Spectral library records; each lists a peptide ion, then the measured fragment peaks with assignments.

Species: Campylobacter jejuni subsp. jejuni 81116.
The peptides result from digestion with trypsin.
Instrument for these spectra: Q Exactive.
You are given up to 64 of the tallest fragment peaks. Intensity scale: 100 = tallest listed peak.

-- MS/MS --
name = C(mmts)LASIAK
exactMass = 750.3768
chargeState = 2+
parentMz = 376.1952
| Mass | Abund | ion |
| :-: | :-: | :-: |
| 104.024 | 2 |  |
| 110.077 | 8 |  |
| 116.059 | 4 |  |
| 120.081 | 13 |  |
| 122.009 | 16 | a(1) |
| 129.101 | 33 | y(1)-H2O |
| 130.085 | 19 | y(1)-NH3 |
| 132.085 | 6 |  |
| 136.076 | 2 |  |
| 140.107 | 17 |  |
| 142.069 | 7 |  |
| 147.113 | 31 | y(1) |
| 150.004 | 4 |  |
| 155.111 | 3 |  |
| 157.131 | 5 |  |
| 159.081 | 6 |  |
| 164.056 | 4 |  |
| 168.102 | 5 |  |
| 173.127 | 9 |  |
| 175.117 | 4 |  |
| 183.121 | 3 |  |
| 185.127 | 6 | internal LA |
| 187.090 | 67 |  |
| 190.072 | 11 |  |
| 195.112 | 1 |  |
| 201.126 | 11 | y(2)-NH3 |
| 209.127 | 1 |  |
| 213.123 | 1 |  |
| 215.097 | 2 |  |
| 218.145 | 58 |  |
| 226.150 | 4 |  |
| 233.164 | 1 |  |
| 235.093 | 100 | a(2) |
| 237.087 | 9 |  |
| 244.164 | 5 |  |
| 246.147 | 3 |  |
| 254.150 | 29 | internal LAS-H2O |
| 263.086 | 10 | b(2) |
| 270.154 | 1 |  |
| 272.160 | 22 | internal LAS |
| 282.144 | 2 |  |
| 300.155 | 2 |  |
| 306.689 | 5 |  |
| 308.163 | 2 |  |
| 315.202 | 2 |  |
| 325.196 | 3 |  |
| 331.233 | 11 | y(3) |
| 343.197 | 7 | internal ASIA |
| 367.233 | 3 |  |
| 395.229 | 1 |  |
| 418.265 | 19 | y(4) |
| 471.292 | 5 | y(5)-H2O |
| 489.303 | 56 | y(5) |
| 602.388 | 5 | y(6) |
| 612.370 | 5 |  |
| 656.396 | 2 |  |
Chance of being right: 99%